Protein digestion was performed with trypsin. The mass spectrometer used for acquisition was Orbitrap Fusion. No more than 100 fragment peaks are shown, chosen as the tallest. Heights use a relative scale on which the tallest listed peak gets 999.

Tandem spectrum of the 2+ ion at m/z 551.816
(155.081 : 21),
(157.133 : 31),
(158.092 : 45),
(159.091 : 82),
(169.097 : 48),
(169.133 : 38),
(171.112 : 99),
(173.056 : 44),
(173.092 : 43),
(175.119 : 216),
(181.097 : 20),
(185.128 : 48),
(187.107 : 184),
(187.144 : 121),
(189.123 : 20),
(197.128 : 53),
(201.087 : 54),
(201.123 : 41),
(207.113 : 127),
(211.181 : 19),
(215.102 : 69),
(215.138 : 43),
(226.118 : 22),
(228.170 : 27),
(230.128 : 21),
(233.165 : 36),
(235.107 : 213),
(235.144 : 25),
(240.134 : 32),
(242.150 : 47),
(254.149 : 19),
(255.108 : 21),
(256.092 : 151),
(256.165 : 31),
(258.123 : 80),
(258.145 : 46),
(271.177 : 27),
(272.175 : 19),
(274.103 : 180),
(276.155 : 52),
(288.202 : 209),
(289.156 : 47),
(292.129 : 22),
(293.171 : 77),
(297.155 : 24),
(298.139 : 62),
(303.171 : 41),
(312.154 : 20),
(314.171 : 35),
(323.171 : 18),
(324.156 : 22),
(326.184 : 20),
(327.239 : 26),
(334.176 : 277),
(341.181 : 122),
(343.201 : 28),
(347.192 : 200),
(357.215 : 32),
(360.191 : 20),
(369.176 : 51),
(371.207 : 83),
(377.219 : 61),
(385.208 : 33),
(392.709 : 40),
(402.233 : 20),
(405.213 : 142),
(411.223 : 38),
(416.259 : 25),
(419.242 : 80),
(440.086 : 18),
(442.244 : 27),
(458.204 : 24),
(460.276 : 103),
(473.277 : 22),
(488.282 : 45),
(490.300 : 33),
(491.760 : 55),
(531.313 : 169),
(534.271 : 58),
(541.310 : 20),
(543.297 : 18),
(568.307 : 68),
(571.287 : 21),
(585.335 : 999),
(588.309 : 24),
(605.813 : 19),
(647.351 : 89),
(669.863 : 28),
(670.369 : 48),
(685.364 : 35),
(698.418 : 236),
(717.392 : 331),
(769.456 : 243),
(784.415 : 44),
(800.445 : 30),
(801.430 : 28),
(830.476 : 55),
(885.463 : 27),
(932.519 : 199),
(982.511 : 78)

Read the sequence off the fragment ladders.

The precursor, m/z 551.816 with charge state 2+, has neutral mass 1101.617 Da.

y series, C-terminal end first, starting from the mass of water plus a proton (19.018):
y1 175.119: +156.101 = R
y2 288.202: +113.083 = L/I
y4 488.282: +200.080 = tentatively A + E, order unknown
y5 585.335: +97.053 = P
y6 698.418: +113.083 = L/I
y7 769.456: +71.038 = A
y8 932.519: +163.063 = Y
The last y ion falls 170.11 short of MH+, which corresponds to tentatively A + V, or G + L/I, order unknown

Reading the b ions from the N-terminus, with a proton (1.007) as the start:
b2 171.112: +170.105 = tentatively A + V, or G + L/I, order unknown
b3 334.176: +163.064 = Y
b4 405.213: +71.037 = A

Partial sequence: [170.105]YALP[200.080]LR. Each L may be isoleucine.

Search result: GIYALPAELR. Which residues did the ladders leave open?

Gap 170.105 -> GI (170.106)
Gap 200.080 -> AE (200.080)
Total: 1101.618 Da calculated, 1101.617 Da from the precursor.

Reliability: firm
Assignments: 585.335 y5, 334.176 b3, 769.456 y7, 698.418 y6, 175.119 y1, 288.202 y2, 932.519 y8, 405.213 b4, 171.112 b2, 293.171 y5++, 568.307 y5-NH3, 298.139 PAE internal, 377.219 a4, 488.282 y4, 158.092 y1-NH3, 411.223 LPAE internal, 314.171 AEL internal, 271.177 y2-NH3, 543.297 prec-NH3++
Likely co-fragmented peptide: GDTLWAIAEK, charge 2, m/z 552.29; its peaks: 173.056 b2, 274.103 b3, 276.155 y2, 347.192 y3, 460.276 y4, 531.313 y5, 717.392 y6, 830.476 y7